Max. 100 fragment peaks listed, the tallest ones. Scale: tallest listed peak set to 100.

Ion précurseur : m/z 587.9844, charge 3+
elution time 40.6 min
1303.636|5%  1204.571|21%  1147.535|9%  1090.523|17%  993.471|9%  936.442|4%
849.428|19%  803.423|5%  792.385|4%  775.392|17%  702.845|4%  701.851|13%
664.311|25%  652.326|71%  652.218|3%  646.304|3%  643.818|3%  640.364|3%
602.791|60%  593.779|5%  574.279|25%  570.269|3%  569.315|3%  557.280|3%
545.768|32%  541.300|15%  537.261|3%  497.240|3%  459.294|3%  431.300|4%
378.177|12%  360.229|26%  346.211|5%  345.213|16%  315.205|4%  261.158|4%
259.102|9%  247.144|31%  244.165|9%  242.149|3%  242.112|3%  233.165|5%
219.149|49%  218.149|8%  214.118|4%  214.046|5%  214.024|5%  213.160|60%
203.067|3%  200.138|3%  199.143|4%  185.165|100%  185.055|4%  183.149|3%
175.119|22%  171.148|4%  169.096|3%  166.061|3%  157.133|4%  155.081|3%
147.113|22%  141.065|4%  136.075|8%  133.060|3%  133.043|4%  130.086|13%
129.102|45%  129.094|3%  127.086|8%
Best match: VIFVVGGPGSGKGTQC[Carbamidomethyl]AK
How sure: firm
Molecular formula: C77H128N22O23S | Theoretical neutral mass: 1760.9243 Da | Mass error: +4.0 ppm | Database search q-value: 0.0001 | Precursor neutral mass: 1760.931 Da
Peaks accounted for: a2 = 185.165, y14++ = 652.326, b2 = 213.160, y13++ = 602.791, internal-FV-CO = 219.149, y1-H2O = 129.102, y11++ = 545.768, internal-FV = 247.144, b3 = 360.229, y12++ = 574.279, y6 = 664.311, y1 = 147.113, y13 = 1204.571, y8 = 849.428, y11 = 1090.523, y16++ = 775.392, b12-NH3++ = 541.300, y15++ = 701.851, y1-NH3 = 130.086, y3 = 378.177, y10 = 993.471, y12 = 1147.535, y2 = 218.149, internal-GP-CO = 127.086, internal-FVV = 346.211, y14 = 1303.636, y13-H2O++ = 593.779, internal-IF-CO = 233.165, internal-IF = 261.158, internal-VV = 199.143, internal-VGG = 214.118, internal-VV-CO = 171.148, y9 = 936.442, a4 = 431.300, immonium C(cam) = 133.043, y14-NH3++ = 643.818, b13-H2O++ = 569.315, internal-GP = 155.081, y6-H2O = 646.304, b4 = 459.294, y10++ = 497.240, y2-H2O = 200.138, y11-NH3++ = 537.261, internal-PGS = 242.112

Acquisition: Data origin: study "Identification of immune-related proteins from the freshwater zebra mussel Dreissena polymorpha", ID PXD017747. The sample was taken from Dreissena polymorpha. Digested with trypsin. The instrument used was Q Exactive HF.